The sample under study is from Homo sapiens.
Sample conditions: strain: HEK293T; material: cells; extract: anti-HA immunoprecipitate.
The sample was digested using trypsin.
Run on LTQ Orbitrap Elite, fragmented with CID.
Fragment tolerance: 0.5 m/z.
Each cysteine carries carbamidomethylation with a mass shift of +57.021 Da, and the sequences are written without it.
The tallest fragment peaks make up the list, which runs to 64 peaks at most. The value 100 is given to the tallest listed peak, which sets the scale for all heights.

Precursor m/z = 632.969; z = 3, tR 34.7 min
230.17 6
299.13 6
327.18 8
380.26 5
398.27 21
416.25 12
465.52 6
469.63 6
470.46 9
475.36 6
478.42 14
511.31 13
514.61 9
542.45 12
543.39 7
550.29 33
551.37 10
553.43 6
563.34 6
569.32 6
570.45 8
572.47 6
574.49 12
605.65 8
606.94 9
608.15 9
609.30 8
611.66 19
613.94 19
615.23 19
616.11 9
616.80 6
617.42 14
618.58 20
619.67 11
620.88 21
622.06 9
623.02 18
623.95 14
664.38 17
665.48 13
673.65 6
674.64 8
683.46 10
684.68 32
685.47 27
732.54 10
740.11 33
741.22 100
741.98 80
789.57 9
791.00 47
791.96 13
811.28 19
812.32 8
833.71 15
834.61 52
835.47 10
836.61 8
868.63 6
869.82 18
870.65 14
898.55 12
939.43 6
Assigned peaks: 550.29 [y4] | 664.38 [y5] | 811.28 [y6] | 939.43 [y7] | 470.46 [y7 2+] | 563.34 [y8 2+] | 684.68 [y10 2+] | 741.22 [y11 2+] | 791.00 [y12 2+] | 834.61 [y13 2+] | 869.82 [y14 2+] | 898.55 [y15 2+] | 230.17 [b3] | 416.25 [b5] | 617.42 [b11 2+] | 674.64 [b12 2+] | 299.13 [b4-H2O] | 398.27 [b5-H2O] | 511.31 [b6-H2O] | 551.37 [y4 iso1] | 812.32 [y6 iso1]
Peptide candidates:
* TGASVLN(+0.98)KWQM(+15.99)NPYDR (confidence 0.65)
* TGASVLNKWQM(+15.99)N(+0.98)PYDR (confidence 0.25)
* TGASVLNKWQ(+0.98)M(+15.99)NPYDR (confidence 0.10)
The fragments leave the site open.
Protein match: ATP-dependent RNA helicase DDX1 (DDX1, Q92499)
Protein positions: 83-98
Organism: Homo sapiens
Neutral mass: 1895.885 Da